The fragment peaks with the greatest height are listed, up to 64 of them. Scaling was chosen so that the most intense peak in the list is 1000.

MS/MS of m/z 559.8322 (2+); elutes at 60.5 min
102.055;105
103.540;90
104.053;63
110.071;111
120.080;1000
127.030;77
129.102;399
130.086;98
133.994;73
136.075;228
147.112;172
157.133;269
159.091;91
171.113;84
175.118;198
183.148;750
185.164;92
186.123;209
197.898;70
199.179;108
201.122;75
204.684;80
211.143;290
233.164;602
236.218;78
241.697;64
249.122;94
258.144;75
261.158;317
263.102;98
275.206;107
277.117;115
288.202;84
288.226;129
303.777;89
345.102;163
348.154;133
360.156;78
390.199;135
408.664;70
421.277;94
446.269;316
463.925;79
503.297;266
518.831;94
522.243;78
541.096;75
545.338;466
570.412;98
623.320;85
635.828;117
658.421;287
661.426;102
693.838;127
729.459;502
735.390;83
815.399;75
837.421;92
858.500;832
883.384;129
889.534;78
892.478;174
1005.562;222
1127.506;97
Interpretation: IFEALVGTLR
ID confidence: 0.99
Mods: none; Formula: C52H87N13O14; Calculated monoisotopic mass: 1117.6495 Da; Precursor mass error: +0.3 ppm; Intensity explained: 47%; Neutral mass: 1117.650 Da; Peptide ends: one end was not made by the enzyme; Residues the ladder does not order: G7-T8
Assignments:
102.055;105 <imm E>
103.540;90 <unassigned>
104.053;63 <unassigned>
110.071;111 <unassigned>
120.080;1000 <imm F>
127.030;77 <unassigned>
129.102;399 <unassigned>
130.086;98 <unassigned>
133.994;73 <unassigned>
136.075;228 <unassigned>
147.112;172 <unassigned>
157.133;269 <unassigned>
159.091;91 <unassigned>
171.113;84 <unassigned>
175.118;198 <y1>
183.148;750 <unassigned>
185.164;92 <unassigned>
186.123;209 <unassigned>
197.898;70 <unassigned>
199.179;108 <unassigned>
201.122;75 <unassigned>
204.684;80 <unassigned>
211.143;290 <unassigned>
233.164;602 <a2>
236.218;78 <unassigned>
241.697;64 <unassigned>
249.122;94 <internal FE-CO>
258.144;75 <internal VGT>
261.158;317 <b2>
263.102;98 <unassigned>
275.206;107 <unassigned>
277.117;115 <internal FE>
288.202;84 <y2>
288.226;129 <unassigned>
303.777;89 <unassigned>
345.102;163 <unassigned>
348.154;133 <internal FEA>
360.156;78 <unassigned>
390.199;135 <b3>
408.664;70 <unassigned>
421.277;94 <unassigned>
446.269;316 <y4>
463.925;79 <unassigned>
503.297;266 <unassigned>
518.831;94 <unassigned>
522.243;78 <unassigned>
541.096;75 <unassigned>
545.338;466 <y5>
570.412;98 <unassigned>
623.320;85 <unassigned>
635.828;117 <unassigned>
658.421;287 <y6>
661.426;102 <unassigned>
693.838;127 <unassigned>
729.459;502 <y7>
735.390;83 <unassigned>
815.399;75 <unassigned>
837.421;92 <unassigned>
858.500;832 <y8>
883.384;129 <unassigned>
889.534;78 <unassigned>
892.478;174 <unassigned>
1005.562;222 <y9>
1127.506;97 <unassigned>

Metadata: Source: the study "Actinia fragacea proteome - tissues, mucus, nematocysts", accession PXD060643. Sampled organism(s): Actinia fragacea. Sample details: extract: SDT buffer protein extract, trypsin digest. Protease used: trypsin. Instrument: Q Exactive HF.